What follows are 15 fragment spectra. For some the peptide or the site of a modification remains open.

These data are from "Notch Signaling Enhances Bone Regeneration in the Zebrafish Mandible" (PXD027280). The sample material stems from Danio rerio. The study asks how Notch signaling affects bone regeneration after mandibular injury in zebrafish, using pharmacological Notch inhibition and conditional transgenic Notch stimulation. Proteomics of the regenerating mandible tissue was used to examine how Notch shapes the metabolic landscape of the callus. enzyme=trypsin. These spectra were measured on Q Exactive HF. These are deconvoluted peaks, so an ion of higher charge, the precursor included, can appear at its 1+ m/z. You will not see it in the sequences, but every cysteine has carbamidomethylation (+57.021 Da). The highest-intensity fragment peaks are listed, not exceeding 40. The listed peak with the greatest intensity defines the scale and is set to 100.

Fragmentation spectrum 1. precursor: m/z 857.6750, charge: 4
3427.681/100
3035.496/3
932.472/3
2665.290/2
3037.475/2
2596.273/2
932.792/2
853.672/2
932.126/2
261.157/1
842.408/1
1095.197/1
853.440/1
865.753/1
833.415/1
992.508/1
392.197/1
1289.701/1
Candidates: {"(pyro)-QRADLSRELEEISERLEEAGGATAAQIEMNK": 0.60, "other": 0.40}
Ion assignments:
precursor: 3427.681
b26+++: 932.126
y2: 261.157
b24+++: 865.753
y7: 833.415
y3: 392.197

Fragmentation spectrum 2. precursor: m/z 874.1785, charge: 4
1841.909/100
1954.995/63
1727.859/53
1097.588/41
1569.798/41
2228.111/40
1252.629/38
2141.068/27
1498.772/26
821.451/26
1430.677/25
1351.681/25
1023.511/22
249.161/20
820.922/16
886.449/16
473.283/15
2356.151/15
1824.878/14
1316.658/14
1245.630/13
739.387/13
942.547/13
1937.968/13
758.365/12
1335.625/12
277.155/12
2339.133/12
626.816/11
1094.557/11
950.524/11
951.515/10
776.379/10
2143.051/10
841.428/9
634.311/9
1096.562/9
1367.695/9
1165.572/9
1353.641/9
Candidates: {"LYSSPEVSFQQSWLNSAAFVSAAHFHANIER": 0.99}
PTMs: none
Protein's organism: Danio rerio
Order not shown by the fragments: L1-Y2, S3-V7, S8-Q10, H26-R31
Ion assignments:
y17: 1841.909
y18: 1954.995
y16: 1727.859
y14: 1569.798
y20: 2228.111
y11: 1252.629
y19: 2141.068
y13: 1498.772
y12: 1351.681
y8: 1023.511
a2: 249.161
y15++: 820.922
y7: 886.449
y21: 2356.151
y17-NH3: 1824.878
y6: 739.387
y18-NH3: 1937.968
b7-H2O: 758.365
b12-H2O: 1335.625
b2: 277.155
y21-NH3: 2339.133
y11++: 626.816
y9: 1094.557
b7: 776.379
b19: 2143.051
y10: 1165.572
b12: 1353.641

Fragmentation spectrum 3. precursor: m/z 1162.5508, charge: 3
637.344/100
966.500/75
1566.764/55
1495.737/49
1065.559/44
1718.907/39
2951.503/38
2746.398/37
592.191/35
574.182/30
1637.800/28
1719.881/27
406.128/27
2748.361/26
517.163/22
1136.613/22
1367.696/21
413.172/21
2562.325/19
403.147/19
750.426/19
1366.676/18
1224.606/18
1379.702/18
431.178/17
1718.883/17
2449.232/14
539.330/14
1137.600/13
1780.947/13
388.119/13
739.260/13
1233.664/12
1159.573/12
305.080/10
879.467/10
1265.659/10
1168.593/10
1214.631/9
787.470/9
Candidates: {"(ac)-M(ox)DTEGFGELLQQAEQLAAETEAVSELPHVER": 0.99}
PTMs: acetylation on the N-terminus and oxidation on M1
Order not shown by the fragments: M1-D2, G7-L9, L10-L16, P27-R31
Ion assignments:
y5: 637.344
y8: 966.500
y14: 1566.764
y13: 1495.737
y9: 1065.559
y27: 2951.503
b5: 592.191
b5-H2O: 574.182
y15: 1637.800
b3: 406.128
b4-H2O: 517.163
y10: 1136.613
int. DTEG: 403.147
y6: 750.426
y12: 1366.676
y22++: 1224.606
int. AETE: 431.178
b3-H2O: 388.119
b6: 739.260
y21-NH3++: 1159.573
b2: 305.080
y7: 879.467
y11: 1265.659

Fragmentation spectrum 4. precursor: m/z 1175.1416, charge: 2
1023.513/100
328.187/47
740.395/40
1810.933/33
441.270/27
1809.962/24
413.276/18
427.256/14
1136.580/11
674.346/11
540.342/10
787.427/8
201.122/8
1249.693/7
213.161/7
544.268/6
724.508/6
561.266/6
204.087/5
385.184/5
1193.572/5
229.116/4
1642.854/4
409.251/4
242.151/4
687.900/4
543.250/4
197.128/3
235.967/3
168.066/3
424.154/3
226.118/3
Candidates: {"IVDIVPASFSALIPADPVSFYK": 0.90}
PTMs: none
Protein's organism: Danio rerio
Order not shown by the fragments: I1-V2, P6-A11, P14-D16, P17-V18, S19-K22
Ion assignments:
y9: 1023.513
b3: 328.187
y6: 740.395
b4: 441.270
y17: 1809.962
a4: 413.276
int. VDIV: 427.256
y10: 1136.580
b5: 540.342
int. DI-CO: 201.122
y11: 1249.693
b2: 213.161
y4: 544.268
int. PASFSA: 561.266
int. DI: 229.116
int. VP: 197.128

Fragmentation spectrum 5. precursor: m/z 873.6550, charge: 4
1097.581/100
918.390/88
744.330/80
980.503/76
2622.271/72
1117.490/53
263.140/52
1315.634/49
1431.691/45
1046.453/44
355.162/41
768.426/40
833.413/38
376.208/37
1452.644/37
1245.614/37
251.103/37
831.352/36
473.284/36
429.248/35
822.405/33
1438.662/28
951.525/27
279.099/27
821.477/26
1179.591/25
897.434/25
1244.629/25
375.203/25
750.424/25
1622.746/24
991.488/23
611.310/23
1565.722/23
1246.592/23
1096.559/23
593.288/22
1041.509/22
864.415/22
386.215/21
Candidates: {"DYLGDFIEHYAQLGPSTPEQIAQSSGGEDGGPR": 0.90}
PTMs: none
Protein's organism: Danio rerio
Order not shown by the fragments: D1-Y2, L3-Q12, P15-I21, E28-D29, G30-R33
Ion assignments:
y10: 918.390
y8: 744.330
y12: 1117.490
b27++: 1431.691
y11: 1046.453
int. PEQ: 355.162
b12: 1452.644
a2: 251.103
y9: 831.352
b2: 279.099
b14: 1622.746
b13: 1565.722
y4: 386.215

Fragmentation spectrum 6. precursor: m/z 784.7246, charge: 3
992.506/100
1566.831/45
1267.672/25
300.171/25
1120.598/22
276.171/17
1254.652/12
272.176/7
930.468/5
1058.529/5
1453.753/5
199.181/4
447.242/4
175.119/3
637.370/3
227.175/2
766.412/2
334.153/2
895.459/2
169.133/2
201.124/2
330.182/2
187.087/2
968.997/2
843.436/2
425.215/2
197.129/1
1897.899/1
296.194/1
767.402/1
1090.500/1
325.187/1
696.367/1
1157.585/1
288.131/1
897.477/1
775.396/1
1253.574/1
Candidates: {"LILDVGNFLNYGSHTGNADGFK": 0.60, "other": 0.40}
Ion assignments:
y2-H2O: 276.171
a2: 199.181
b2: 227.175
y18: 1897.899
y11: 1090.500
y12: 1253.574

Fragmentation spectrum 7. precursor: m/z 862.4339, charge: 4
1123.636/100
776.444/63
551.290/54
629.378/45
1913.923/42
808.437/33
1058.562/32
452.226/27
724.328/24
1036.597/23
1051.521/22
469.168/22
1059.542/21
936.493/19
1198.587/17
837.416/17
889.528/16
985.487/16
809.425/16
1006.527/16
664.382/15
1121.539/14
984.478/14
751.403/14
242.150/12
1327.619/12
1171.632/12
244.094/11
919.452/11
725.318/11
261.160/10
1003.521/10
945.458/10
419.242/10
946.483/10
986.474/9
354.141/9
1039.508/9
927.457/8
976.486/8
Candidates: {"KPPTFTDASIIATELLNSGYEFDQGSIVYNR": 0.90}
PTMs: none
Protein's organism: Danio rerio
Order not shown by the fragments: K1-S9, A12-Y20, Y29-R31
Ion assignments:
y4: 551.290
y7: 808.437
b10: 1058.562
y3: 452.226
y9: 1051.521
y8: 936.493
y10: 1198.587
y5: 664.382
y6: 751.403
y11: 1327.619
b11: 1171.632
y8-NH3: 919.452
b9: 945.458
b9-H2O: 927.457

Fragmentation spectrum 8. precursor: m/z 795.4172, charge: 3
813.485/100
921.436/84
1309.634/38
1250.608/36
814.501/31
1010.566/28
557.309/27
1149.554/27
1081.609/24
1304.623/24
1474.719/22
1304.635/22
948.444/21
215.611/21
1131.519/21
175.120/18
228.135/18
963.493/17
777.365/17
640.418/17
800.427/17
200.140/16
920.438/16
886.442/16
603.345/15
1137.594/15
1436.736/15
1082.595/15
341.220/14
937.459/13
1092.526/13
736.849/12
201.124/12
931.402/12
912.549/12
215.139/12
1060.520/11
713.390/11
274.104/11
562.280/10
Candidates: {"KPKPEAEEVDGEYVPLDTLVR": 0.90}
PTMs: none
Protein's organism: Danio rerio
Order not shown by the fragments: K1-D10, G11-E12, P15-L16, D17-V20
Ion assignments:
y7: 813.485
b12: 1309.634
y1: 175.120
b14-H2O++: 777.365
y5: 603.345
b13++: 736.849
y8: 912.549
b10++: 562.280

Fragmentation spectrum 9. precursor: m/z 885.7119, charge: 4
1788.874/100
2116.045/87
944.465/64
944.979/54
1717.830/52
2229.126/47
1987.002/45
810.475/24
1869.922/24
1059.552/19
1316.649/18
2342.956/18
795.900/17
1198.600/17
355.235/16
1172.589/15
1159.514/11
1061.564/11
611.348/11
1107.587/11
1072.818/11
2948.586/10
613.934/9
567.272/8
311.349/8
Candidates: {"LQLVDAGLVECLLEVVAQTVNSEREEDAAQLK": 0.90}
PTMs: only the fixed ones
Protein's organism: Danio rerio
Order not shown by the fragments: L1-L3, V4-L8, V9-C11, Q18-E23, R24-K32
Ion assignments:
y16: 1788.874
y19: 2116.045
y17++: 944.465
y15: 1717.830
y20: 2229.126
y18: 1987.002
b8: 810.475
y17-H2O: 1869.922
y9: 1059.552
b11: 1198.600
b3: 355.235

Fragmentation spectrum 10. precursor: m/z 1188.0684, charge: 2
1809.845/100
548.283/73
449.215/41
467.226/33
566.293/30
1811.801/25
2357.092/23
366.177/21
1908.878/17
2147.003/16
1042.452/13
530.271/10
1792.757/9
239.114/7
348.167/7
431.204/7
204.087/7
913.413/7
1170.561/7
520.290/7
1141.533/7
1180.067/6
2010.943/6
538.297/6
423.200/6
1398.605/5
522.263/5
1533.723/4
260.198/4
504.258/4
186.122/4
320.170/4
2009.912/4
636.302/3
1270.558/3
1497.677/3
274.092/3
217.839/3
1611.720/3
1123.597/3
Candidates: {"EVHTVPTNVQEVENYCSELK": 0.99}
PTMs: only the fixed ones
Protein's organism: Danio rerio
Order not shown by the fragments: E1-V2, P6-T7, N14-Y15, C16-E18, L19-K20
Ion assignments:
y15: 1809.845
b5-H2O: 548.283
b4-H2O: 449.215
b4: 467.226
b5: 566.293
b3: 366.177
y16: 1908.878
y18: 2147.003
y8: 1042.452
int. HT: 239.114
b3-H2O: 348.167
y7: 913.413
y9: 1141.533
a5: 538.297
y11: 1398.605
y2: 260.198
y17: 2009.912
y5: 636.302
y10: 1270.558
y12: 1497.677
y13: 1611.720

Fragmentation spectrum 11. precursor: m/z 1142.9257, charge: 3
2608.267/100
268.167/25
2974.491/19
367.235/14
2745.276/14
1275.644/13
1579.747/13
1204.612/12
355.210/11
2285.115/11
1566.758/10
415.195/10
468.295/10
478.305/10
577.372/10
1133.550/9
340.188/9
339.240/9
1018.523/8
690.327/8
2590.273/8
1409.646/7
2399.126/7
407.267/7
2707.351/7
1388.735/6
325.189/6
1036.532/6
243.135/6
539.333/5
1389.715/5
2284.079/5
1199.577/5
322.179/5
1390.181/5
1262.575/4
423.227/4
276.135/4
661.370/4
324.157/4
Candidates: {"EIPLPVAVPINPDGTFSIHTYEDFLSWIQK": 0.90}
PTMs: none
Protein's organism: Danio rerio
Order not shown by the fragments: E1-I2, P5-V6, P9-I10, P12-I18, H19-E22, D23-L25, S26-K30
Ion assignments:
y22: 2608.267
int. PVA: 268.167
y26: 2974.491
int. PVAV: 367.235
y12: 1566.758
int. PLPVA: 478.305
int. PLPVAV: 577.372
y19-H2O++: 1133.550
b3: 340.188
y8-H2O: 1018.523
y22-H2O: 2590.273
int. PLPV: 407.267
y23: 2707.351
int. PIN: 325.189
y8: 1036.532
b2: 243.135
y24++: 1389.715
y19: 2284.079
y20++: 1199.577
b3-H2O: 322.179
y5: 661.370

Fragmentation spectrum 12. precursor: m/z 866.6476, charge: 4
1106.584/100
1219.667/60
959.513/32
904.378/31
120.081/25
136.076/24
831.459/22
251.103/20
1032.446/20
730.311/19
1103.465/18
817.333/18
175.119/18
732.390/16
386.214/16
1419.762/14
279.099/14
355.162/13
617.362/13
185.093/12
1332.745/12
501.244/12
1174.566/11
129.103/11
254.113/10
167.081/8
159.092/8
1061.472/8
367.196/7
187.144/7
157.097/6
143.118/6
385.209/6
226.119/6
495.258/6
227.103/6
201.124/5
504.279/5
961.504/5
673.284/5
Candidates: {"DYLGDFIEHYAQLGPSSPEQIAQSSGGDDGGPR": 0.90}
PTMs: none
Protein's organism: Danio rerio
Order not shown by the fragments: D1-Y2, L3-I21, G27-D28, G30-P32
Ion assignments:
y10: 904.378
Imm-F: 120.081
Imm-Y: 136.076
a2: 251.103
y11: 1032.446
y8: 730.311
y12: 1103.465
y9: 817.333
y1: 175.119
y4: 386.214
b2: 279.099
int. PEQ: 355.162
y5: 501.244
y7: 673.284

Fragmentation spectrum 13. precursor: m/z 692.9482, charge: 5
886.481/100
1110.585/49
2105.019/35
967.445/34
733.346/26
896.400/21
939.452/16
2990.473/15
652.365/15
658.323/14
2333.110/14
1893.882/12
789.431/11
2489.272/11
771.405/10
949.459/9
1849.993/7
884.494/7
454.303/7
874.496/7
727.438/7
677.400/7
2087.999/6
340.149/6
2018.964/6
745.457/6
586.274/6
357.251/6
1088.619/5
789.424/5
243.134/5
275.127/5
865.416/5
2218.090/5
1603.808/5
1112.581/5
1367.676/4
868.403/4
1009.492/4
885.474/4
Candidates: {"ELDLSYNHPGQSGVQLLQHTLEDPHYTLQK": 0.60, "other": 0.40}
Ion assignments:
y7: 886.481
y26: 2990.473
y5: 652.365
y22: 2489.272
int. VQLL: 454.303
b3-H2O: 340.149
y6: 789.424
b2: 243.134
b20: 2218.090

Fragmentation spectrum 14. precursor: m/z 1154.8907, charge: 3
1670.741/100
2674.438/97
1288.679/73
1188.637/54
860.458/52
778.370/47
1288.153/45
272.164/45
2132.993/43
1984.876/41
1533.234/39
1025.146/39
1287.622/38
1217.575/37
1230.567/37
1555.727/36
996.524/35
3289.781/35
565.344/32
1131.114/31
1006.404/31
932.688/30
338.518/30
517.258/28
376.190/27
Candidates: {"LGVEM(ox)SGSIITNIFNTVDSDNQDHFFSAFLK": 0.60, "other": 0.40}
Ion assignments:
y14: 1670.741
y13++: 778.370
y17: 1984.876
y21++: 1230.567
y13: 1555.727
y8: 996.524
y5: 565.344

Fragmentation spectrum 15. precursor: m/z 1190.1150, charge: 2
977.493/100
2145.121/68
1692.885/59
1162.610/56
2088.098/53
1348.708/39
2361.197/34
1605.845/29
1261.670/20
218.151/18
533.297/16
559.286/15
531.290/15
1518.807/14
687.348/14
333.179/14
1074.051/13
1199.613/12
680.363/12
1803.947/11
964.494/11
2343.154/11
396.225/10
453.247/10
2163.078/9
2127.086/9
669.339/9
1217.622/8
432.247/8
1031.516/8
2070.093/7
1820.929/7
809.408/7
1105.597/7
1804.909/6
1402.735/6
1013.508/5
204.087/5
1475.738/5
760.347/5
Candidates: {"AYGPGLQSSGLSVGKPAEFTVDAK": 0.99}
PTMs: none
Protein's organism: Danio rerio
Order not shown by the fragments: A1-Y2, P4-L6, G10-L11, P16-A17, A23-K24
Ion assignments:
y9: 977.493
y22: 2145.121
y17: 1692.885
y11: 1162.610
y21: 2088.098
y13: 1348.708
y16: 1605.845
y12: 1261.670
y2: 218.151
y5: 533.297
b6: 559.286
a6: 531.290
y15: 1518.807
b7: 687.348
y3: 333.179
b13-H2O: 1199.613
y6: 680.363
y18-NH3: 1803.947
int. PGLQ: 396.225
y22-H2O: 2127.086
b7-H2O: 669.339
b13: 1217.622
y4: 432.247
b11: 1031.516
y21-H2O: 2070.093
y18: 1820.929
y7: 809.408
y10: 1105.597
b15: 1402.735
b11-H2O: 1013.508